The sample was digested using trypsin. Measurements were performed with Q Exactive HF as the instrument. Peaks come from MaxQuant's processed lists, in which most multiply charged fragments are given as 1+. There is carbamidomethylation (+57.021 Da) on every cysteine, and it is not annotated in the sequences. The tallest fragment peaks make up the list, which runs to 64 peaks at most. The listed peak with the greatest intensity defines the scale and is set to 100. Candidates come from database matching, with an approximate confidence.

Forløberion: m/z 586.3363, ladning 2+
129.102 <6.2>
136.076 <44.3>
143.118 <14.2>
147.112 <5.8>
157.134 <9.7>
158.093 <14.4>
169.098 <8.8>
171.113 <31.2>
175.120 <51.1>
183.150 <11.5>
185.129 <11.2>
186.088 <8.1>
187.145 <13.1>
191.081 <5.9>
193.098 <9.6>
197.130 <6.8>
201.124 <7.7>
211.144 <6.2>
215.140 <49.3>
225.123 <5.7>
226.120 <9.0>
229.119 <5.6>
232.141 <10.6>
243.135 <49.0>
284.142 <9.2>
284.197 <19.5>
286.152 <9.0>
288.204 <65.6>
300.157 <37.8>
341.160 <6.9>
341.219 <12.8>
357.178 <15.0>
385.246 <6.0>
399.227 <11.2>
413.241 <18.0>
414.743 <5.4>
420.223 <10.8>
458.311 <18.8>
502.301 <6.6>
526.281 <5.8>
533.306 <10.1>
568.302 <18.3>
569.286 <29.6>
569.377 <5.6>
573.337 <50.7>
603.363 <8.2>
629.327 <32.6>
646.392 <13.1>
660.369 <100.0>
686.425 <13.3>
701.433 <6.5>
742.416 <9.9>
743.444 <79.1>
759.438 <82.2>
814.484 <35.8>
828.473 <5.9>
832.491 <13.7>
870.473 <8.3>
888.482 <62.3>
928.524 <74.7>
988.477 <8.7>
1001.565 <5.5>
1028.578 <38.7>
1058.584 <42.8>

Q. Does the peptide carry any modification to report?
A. No modifications to list.

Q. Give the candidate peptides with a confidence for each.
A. {"LGLEVSAVDLR": "confident"}

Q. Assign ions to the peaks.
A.
m/z 175.120: y1 +R
m/z 288.204: y2 +L
m/z 502.301: y4 +VD
m/z 573.337: y5 +A
m/z 660.369: y6 +S
m/z 759.438: y7 +V
m/z 888.482: y8 +E
m/z 1001.565: y9 +L
m/z 1058.584: y10 +G
m/z 171.113: b2 +LG
m/z 284.197: b3 +L
m/z 413.241: b4 +E
m/z 158.093: y1-NH3
m/z 742.416: y7-NH3
m/z 870.473: y8-H2O
m/z 143.118: a2
m/z 385.246: a4
m/z 201.124: internal EV-CO
m/z 215.140: internal LE-CO
m/z 225.123: internal LE-H2O
m/z 229.119: internal EV
m/z 243.135: internal LE
m/z 300.157: internal GLE
m/z 399.227: internal GLEV

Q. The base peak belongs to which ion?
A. Peak m/z 660.369 -> y6: the last 6 residues (SAVDLR), charge 1+.